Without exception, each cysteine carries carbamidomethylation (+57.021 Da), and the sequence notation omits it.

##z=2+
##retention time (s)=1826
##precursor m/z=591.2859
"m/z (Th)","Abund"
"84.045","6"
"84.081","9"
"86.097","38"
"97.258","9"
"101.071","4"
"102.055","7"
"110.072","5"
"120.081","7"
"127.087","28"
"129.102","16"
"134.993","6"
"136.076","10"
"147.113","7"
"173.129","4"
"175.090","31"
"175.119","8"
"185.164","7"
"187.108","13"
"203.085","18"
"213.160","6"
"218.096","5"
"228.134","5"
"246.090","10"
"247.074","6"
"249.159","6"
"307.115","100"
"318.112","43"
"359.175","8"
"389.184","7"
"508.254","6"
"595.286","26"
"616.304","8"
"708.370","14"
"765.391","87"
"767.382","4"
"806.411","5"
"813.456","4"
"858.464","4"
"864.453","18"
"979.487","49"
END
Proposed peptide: AMDVGLSTMTR
Reliability: 0.99
Not ruled out: nothing close
Formula: C47H84N14O17S2
Mass error: -0.7 ppm
Share of listed intensity explained: 53%
Backbone bonds with an ion: 7 of 10
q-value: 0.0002
Measured neutral mass: 1180.557 Da
What each peak is: 175.119 y(1) | 508.254 y(4) | 595.286 y(5) | 708.370 y(6) | 765.391 y(7) | 864.453 y(8) | 979.487 y(9) | 203.085 b(2) | 318.112 b(3) | 175.090 a(2) | 247.074 internal MD | 86.097 Imm-L/I

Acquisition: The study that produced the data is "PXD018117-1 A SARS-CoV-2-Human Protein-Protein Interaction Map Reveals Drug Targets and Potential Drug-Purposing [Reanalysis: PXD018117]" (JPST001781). Affinity-purification mass spectrometry was used to map physical interactions between 26 SARS-CoV-2 proteins, used as baits, and human host proteins in cultured human cells, to find druggable host factors. Digestion protease: trypsin. Spectra were acquired on Q Exactive Plus.